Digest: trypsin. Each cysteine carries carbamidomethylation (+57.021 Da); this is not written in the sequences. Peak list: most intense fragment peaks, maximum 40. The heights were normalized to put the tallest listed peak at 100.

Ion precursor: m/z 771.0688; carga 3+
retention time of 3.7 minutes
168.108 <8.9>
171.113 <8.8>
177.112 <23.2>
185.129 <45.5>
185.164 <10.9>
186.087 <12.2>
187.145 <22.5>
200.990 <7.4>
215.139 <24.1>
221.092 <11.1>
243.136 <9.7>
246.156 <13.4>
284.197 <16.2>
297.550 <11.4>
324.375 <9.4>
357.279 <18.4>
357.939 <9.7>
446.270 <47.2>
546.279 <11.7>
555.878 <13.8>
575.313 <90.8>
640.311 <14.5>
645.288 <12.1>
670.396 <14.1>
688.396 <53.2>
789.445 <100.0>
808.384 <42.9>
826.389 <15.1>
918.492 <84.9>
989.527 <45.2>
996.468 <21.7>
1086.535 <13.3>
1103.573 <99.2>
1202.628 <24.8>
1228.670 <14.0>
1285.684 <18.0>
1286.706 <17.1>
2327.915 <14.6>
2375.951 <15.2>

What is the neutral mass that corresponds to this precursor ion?
2310.185 Da; that is (m/z − 1.00728) times 3.

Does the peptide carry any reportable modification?
No, there is none to report.

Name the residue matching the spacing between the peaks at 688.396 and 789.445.
The gap equals 101.049 and corresponds to threonine (T), which has a residue mass of 101.048.

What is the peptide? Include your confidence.
LAVFDFDSTLVNAETIESLAR (prob. 0.99)

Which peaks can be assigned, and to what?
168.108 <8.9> unknown
171.113 <8.8> int. AV
177.112 <23.2> unknown
185.129 <45.5> b2
185.164 <10.9> unknown
186.087 <12.2> int. NA
187.145 <22.5> int. TL-28
200.990 <7.4> unknown
215.139 <24.1> int. TL
221.092 <11.1> unknown
243.136 <9.7> int. IE
246.156 <13.4> y2
284.197 <16.2> b3
297.550 <11.4> unknown
324.375 <9.4> unknown
357.279 <18.4> unknown
357.939 <9.7> unknown
446.270 <47.2> y4
546.279 <11.7> unknown
555.878 <13.8> unknown
575.313 <90.8> y5
640.311 <14.5> unknown
645.288 <12.1> unknown
670.396 <14.1> y6-18
688.396 <53.2> y6
789.445 <100.0> y7
808.384 <42.9> b7
826.389 <15.1> unknown
918.492 <84.9> y8
989.527 <45.2> y9
996.468 <21.7> b9
1086.535 <13.3> y10-17
1103.573 <99.2> y10
1202.628 <24.8> y11
1228.670 <14.0> unknown
1285.684 <18.0> unknown
1286.706 <17.1> unknown
2327.915 <14.6> unknown
2375.951 <15.2> unknown

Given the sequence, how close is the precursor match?
The deviation from the calculated m/z of 771.0654 is +4.4 ppm.

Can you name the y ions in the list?
y2, y4, y5, y6, y7, y8, y9, y10 and y11.